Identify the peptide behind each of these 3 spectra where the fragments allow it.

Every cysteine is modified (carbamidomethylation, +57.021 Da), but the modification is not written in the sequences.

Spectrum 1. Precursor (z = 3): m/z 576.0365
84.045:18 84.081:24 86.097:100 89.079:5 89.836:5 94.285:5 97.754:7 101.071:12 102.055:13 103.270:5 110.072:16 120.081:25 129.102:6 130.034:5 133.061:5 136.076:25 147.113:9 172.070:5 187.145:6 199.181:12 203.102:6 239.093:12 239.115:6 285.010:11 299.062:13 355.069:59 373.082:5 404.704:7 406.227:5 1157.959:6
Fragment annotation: none made
Leading candidate: no confident match
Neutral mass: 1725.088 Da

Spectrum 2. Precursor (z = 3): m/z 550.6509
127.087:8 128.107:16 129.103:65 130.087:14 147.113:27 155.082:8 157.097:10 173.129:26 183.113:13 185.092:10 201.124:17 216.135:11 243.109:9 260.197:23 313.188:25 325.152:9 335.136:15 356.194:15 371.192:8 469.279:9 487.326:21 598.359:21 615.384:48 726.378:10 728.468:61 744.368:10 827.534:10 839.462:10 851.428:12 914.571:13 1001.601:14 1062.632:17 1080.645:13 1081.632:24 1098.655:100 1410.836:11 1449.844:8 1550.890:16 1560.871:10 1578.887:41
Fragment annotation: none made
Leading candidate: unassigned
Neutral mass: 1648.931 Da

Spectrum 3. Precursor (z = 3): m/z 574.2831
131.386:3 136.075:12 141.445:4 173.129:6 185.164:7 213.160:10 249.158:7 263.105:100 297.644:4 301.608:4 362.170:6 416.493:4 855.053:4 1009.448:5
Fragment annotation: none made
Leading candidate: unknown
Neutral mass: 1719.827 Da

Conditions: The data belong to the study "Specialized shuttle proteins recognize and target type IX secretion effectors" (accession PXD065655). The sample derives from Flavobacterium johnsoniae. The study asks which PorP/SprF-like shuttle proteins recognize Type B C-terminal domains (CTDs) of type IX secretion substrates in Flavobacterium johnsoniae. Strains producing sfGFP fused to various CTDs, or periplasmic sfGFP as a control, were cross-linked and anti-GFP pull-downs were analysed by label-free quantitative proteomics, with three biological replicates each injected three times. The digesting enzyme was trypsin. Spectra from Q Exactive Plus. Fragments with a clear isotope pattern were recalculated as singly charged ions.